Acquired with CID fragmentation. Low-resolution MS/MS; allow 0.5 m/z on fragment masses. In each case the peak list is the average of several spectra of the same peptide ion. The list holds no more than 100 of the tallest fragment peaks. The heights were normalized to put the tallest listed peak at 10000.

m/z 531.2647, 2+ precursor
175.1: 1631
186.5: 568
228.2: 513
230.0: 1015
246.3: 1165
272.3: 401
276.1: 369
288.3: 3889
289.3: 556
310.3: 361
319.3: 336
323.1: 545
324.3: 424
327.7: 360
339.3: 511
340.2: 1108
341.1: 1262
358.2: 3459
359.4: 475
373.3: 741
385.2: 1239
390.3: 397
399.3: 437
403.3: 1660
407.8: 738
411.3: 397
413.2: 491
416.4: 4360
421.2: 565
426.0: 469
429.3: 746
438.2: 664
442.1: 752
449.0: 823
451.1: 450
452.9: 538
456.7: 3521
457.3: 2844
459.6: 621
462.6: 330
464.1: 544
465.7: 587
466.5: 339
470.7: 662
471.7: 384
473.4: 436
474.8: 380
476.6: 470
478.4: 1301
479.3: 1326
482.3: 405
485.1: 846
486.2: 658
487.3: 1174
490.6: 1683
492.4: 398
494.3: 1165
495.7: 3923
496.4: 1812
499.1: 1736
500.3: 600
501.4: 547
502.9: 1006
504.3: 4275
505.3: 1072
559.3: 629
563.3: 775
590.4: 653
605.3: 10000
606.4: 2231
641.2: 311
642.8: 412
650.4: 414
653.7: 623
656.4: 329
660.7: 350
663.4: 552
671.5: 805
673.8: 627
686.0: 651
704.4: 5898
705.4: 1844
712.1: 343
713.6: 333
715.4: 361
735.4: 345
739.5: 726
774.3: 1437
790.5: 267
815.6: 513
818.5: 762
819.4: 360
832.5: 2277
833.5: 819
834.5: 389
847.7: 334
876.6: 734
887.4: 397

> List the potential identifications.
NDQVTTDLR 99%

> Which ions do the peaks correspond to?
175.1 → y1
230.0 → b2
288.3 → y2
340.2 → b3-H2O
341.1 → b3-NH3
358.2 → b3
359.4 → b3 isotope
385.2 → y3-H2O
403.3 → y3
457.3 → b4
487.3 → y4-NH3
504.3 → y4
505.3 → y4 isotope
605.3 → y5
606.4 → y5 isotope
704.4 → y6
705.4 → y6 isotope
774.3 → b7
832.5 → y7
833.5 → y7 isotope
887.4 → b8

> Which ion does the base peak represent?
The annotation at m/z 605.3 is y5, which stands for the last 5 residues (TTDLR), charge 1+.

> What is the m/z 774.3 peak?
Ion b7 is the peak at m/z 774.3: the first 7 residues (NDQVTTD), charge 1+.